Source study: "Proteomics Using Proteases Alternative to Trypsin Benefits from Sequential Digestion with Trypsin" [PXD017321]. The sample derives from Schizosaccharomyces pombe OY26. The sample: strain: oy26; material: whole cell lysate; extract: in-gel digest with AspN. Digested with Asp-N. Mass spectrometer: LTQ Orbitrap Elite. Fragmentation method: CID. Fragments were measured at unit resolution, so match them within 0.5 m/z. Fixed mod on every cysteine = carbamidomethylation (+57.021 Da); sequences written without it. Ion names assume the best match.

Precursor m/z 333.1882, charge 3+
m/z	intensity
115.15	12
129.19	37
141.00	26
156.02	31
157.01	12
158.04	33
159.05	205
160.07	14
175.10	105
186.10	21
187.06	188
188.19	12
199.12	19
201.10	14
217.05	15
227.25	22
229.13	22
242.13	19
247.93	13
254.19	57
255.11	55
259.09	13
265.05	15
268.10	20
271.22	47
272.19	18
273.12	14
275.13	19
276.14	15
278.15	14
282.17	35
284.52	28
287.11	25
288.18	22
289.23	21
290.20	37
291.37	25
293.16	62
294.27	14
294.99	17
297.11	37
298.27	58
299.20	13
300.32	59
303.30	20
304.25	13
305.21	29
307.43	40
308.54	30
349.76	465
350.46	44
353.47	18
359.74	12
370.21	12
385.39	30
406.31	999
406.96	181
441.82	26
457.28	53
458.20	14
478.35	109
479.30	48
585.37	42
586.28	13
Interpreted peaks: [(156.02, "y1 +H"), (457.28, "y4 +MGI"), (229.13, "y4^2+"), (585.37, "y5 +K"), (293.16, "y5^2+"), (349.76, "y6^2+ +I"), (406.31, "y7^2+ +I"), (441.82, "y8^2+ +A"), (187.06, "b2 +DA"), (300.32, "b3 +I"), (282.17, "b3-H2O"), (159.05, "a2"), (458.20, "y4 iso1"), (586.28, "y5 iso1")]
Top hit: DAIIKMGIH (0.99)
Chemical formula: C44H76N12O12S | Calculated mass: 996.5426 Da | Bond coverage: 6 of 8 | Source protein: Sexual differentiation process putative subtilase-type proteinase isp6 (isp6, P40903) | Location: 436-444 | Taxon: Schizosaccharomyces pombe | Observed mass: 996.543 Da | Residues the ladder does not order: M6-I8